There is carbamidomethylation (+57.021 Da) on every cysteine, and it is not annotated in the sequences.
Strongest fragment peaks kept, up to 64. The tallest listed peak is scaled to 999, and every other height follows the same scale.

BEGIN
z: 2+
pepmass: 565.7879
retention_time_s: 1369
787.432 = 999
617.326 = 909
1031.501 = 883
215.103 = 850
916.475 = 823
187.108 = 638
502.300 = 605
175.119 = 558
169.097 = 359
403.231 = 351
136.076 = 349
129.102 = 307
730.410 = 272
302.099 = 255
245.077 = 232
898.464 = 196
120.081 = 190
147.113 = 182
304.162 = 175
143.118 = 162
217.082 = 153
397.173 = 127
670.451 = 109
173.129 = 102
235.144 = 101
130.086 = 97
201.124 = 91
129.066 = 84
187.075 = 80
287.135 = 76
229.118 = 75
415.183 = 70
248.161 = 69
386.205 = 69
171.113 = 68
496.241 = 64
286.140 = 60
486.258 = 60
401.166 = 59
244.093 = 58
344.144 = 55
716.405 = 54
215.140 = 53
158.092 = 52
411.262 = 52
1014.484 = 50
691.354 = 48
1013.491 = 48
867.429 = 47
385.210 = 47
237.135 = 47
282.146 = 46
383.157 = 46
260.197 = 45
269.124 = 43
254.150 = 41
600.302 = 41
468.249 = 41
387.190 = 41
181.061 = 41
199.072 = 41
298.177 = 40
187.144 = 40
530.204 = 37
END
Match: VDEGLDVVER
Assignment confidence: confident
Precursor mass error: -0.2 ppm | Explained intensity: 75% | Precursor neutral mass: 1129.561 Da
Marked peaks: 175.119 = y1 +R, 304.162 = y2 +E, 403.231 = y3 +V, 502.300 = y4 +V, 617.326 = y5 +D, 730.410 = y6 +L, 787.432 = y7 +G, 916.475 = y8 +E, 1031.501 = y9 +D, 215.103 = b2 +VD, 344.144 = b3 +E, 401.166 = b4 +G, 158.092 = y1-NH3, 287.135 = y2-NH3, 386.205 = y3-NH3, 600.302 = y5-NH3, 385.210 = y7-H2O++, 898.464 = y8-H2O, 1013.491 = y9-H2O, 1014.484 = y9-NH3, 383.157 = b4-H2O, 496.241 = b5-H2O, 187.108 = a2, 143.118 = internal-GL-CO, 171.113 = internal-GL, 201.124 = internal-LD-CO, 217.082 = internal-DE-CO, 229.118 = internal-LD, 245.077 = internal-DE, 286.140 = internal-GLD, 302.099 = internal-DEG, 415.183 = internal-DEGL

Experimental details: The protease used was trypsin. The peptide ions were fragmented by HCD; the mass spectrometer was Q Exactive HF.